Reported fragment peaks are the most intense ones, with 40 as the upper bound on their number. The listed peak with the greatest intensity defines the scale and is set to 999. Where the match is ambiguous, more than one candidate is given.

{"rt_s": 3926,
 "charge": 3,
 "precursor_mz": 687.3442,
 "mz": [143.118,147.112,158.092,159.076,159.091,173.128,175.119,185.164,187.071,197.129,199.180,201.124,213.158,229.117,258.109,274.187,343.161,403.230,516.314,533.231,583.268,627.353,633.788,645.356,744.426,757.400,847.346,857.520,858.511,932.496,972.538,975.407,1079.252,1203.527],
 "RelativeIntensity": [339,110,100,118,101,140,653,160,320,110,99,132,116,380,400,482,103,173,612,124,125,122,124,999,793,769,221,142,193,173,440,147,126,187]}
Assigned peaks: y1 = 175.12, y2 = 274.19, y3 = 403.23, y4 = 516.31, y5 = 645.36, y6 = 744.43, y8 = 972.54, b2 = 187.07, b3 = 258.11, b9 = 975.41, b11 = 1203.53, y1-NH3 = 158.09, y5-H2O = 627.35, a2 = 159.08, internal-LV-CO = 185.16, internal-LD-CO = 201.12, internal-LV = 213.16, internal-LD = 229.12
Leading candidate: ADAVDDKEMLDLVELEVR
Conf.: high, 99%
Modified residues: none | Chemical formula: C87H146N22O33S | Error: -1.7 ppm | Share of listed intensity explained: 68% | Bonds covered: 11 of 17 | Species: Xenopus laevis

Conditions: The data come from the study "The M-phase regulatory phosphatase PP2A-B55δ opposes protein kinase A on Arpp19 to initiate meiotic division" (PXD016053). Sample organism: Xenopus laevis. The protease here was trypsin. The instrument was Q Exactive Plus.